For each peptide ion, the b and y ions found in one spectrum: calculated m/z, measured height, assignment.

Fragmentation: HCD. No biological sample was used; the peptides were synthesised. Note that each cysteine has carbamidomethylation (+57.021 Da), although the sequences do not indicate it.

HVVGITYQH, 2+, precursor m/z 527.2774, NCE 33
1) 156.077|100 <y1>
2) 237.135|36 <b2>
3) 284.135|5 <y2>
4) 336.203|7 <b3>
5) 393.224|5 <b4>
6) 447.199|6 <y3>
7) 506.309|8 <b5>
8) 548.246|5 <y4>
9) 607.356|4 <b6>
10) 718.352|10 <y6>
11) 770.420|6 <b7>
12) 817.420|21 <y7>
13) 898.478|15 <b8>
14) 916.489|8 <y8>

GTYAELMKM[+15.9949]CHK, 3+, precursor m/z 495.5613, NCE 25
1) 147.113|2 <y1>
2) 159.076|15 <b2>
3) 284.172|1 <y2>
4) 296.123|1 <y4++>
5) 322.140|1 <b3>
6) 360.170|1 <y5++>
7) 393.177|1 <b4>
8) 425.690|1 <y6++>
9) 444.202|1 <y3>
10) 482.232|5 <y7++>
11) 522.219|1 <b5>
12) 546.754|14 <y8++>
13) 582.272|45 <y9++>
14) 591.238|2 <y4>
15) 663.804|100 <y10++>
16) 669.786|1 <b11++>
17) 714.328|1 <y11++>
18) 719.333|2 <y5>
19) 850.373|2 <y6>
20) 963.457|1 <y7>
21) 1092.500|1 <y8>

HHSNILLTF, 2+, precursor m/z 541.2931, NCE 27
1) 166.086|50 <y1>
2) 238.604|1 <b4++>
3) 267.134|100 <y2>
4) 275.125|14 <b2>
5) 295.146|11 <b5++>
6) 351.688|38 <b6++>
7) 362.157|2 <b3>
8) 380.218|7 <y3>
9) 408.230|31 <b7++>
10) 458.754|36 <b8++>
11) 476.200|6 <b4>
12) 493.302|1 <y4>
13) 589.284|60 <b5>
14) 702.368|90 <b6>
15) 815.452|76 <b7>
16) 916.500|9 <b8>

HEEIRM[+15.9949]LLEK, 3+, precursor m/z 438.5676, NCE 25
1) 147.113|47 <y1>
2) 267.109|22 <b2>
3) 276.155|8 <y2>
4) 325.183|1 <y5++>
5) 333.172|5 <b5++>
6) 389.239|3 <y3>
7) 396.151|27 <b3>
8) 406.690|8 <b6++>
9) 459.776|53 <y7++>
10) 463.232|40 <b7++>
11) 502.324|3 <y4>
12) 509.235|3 <b4>
13) 519.774|51 <b8++>
14) 524.297|17 <y8++>
15) 584.295|100 <b9++>
16) 588.818|50 <y9++>
17) 649.359|2 <y5>
18) 665.337|1 <b5>
19) 925.456|2 <b7>
20) 1038.540|1 <b8>

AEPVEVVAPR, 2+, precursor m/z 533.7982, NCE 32
1) 175.119|4 <y1>
2) 201.087|18 <b2>
3) 272.172|8 <y2>
4) 298.140|4 <b3>
5) 335.698|1 <y6++>
6) 343.209|16 <y3>
7) 385.232|1 <y7++>
8) 433.758|100 <y8++>
9) 442.277|32 <y4>
10) 526.251|2 <b5>
11) 541.346|32 <y5>
12) 625.319|1 <b6>
13) 670.388|92 <y6>
14) 724.388|1 <b7>
15) 769.457|22 <y7>
16) 866.509|47 <y8>

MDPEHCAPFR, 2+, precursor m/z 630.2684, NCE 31
1) 175.119|4 <y1>
2) 247.075|5 <b2>
3) 322.187|1 <y2>
4) 344.127|1 <b3>
5) 394.187|32 <y6++>
6) 419.240|8 <y3>
7) 458.708|5 <y7++>
8) 473.170|1 <b4>
9) 490.277|10 <y4>
10) 507.235|100 <y8++>
11) 564.748|13 <y9++>
12) 610.229|2 <b5>
13) 650.308|25 <y5>
14) 770.260|2 <b6>
15) 787.367|22 <y6>
16) 841.297|2 <b7>
17) 916.409|7 <y7>
18) 1013.462|15 <y8>
19) 1085.418|1 <b9>
20) 1128.489|2 <y9>

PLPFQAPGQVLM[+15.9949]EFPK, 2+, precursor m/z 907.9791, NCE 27
1) 147.113|3 <y1>
2) 211.144|9 <b2>
3) 244.166|9 <y2>
4) 308.197|3 <b3>
5) 455.265|5 <b4>
6) 581.302|4 <y10++>
7) 583.324|7 <b5>
8) 654.361|15 <b6>
9) 680.850|6 <y12++>
10) 780.396|3 <y6>
11) 802.911|100 <y14++>
12) 859.453|5 <y15++>
13) 1161.597|58 <y10>
14) 1232.634|19 <y11>
15) 1360.693|5 <y12>
16) 1604.814|7 <y14>

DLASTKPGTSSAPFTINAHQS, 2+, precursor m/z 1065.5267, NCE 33
1) 229.118|100 <b2>
2) 234.108|17 <y2>
3) 300.155|100 <b3>
4) 371.167|87 <y3>
5) 387.187|31 <b4>
6) 442.204|25 <y4>
7) 488.235|13 <b5>
8) 556.247|48 <y5>
9) 669.331|20 <y6>
10) 713.383|13 <b7>
11) 757.865|19 <y15++>
12) 770.379|24 <y7>
13) 821.913|16 <y16++>
14) 871.452|8 <b9>
15) 872.437|15 <y17++>
16) 880.447|8 <b18++>
17) 948.976|20 <b19++>
18) 1008.013|11 <y20++>
19) 1013.005|22 <b20++>
20) 1014.500|70 <y9>
21) 1116.553|27 <b12>
22) 1172.569|12 <y11>
23) 1259.601|15 <y12>
24) 1417.671|10 <y14>
25) 1514.723|46 <y15>

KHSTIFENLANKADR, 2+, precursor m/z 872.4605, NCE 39
1) 175.119|100 <y1>
2) 266.161|62 <b2>
3) 290.146|8 <y2>
4) 353.193|8 <b3>
5) 361.183|19 <y3>
6) 454.241|8 <b4>
7) 489.278|17 <y4>
8) 567.325|7 <b5>
9) 589.302|4 <y10++>
10) 603.321|16 <y5>
11) 674.358|27 <y6>
12) 787.442|20 <y7>
13) 808.413|5 <y14++>
14) 901.485|51 <y8>
15) 1030.528|42 <y9>
16) 1177.596|83 <y10>
17) 1290.680|27 <y11>
18) 1391.728|37 <y12>
19) 1478.760|79 <y13>
20) 1615.819|4 <y14>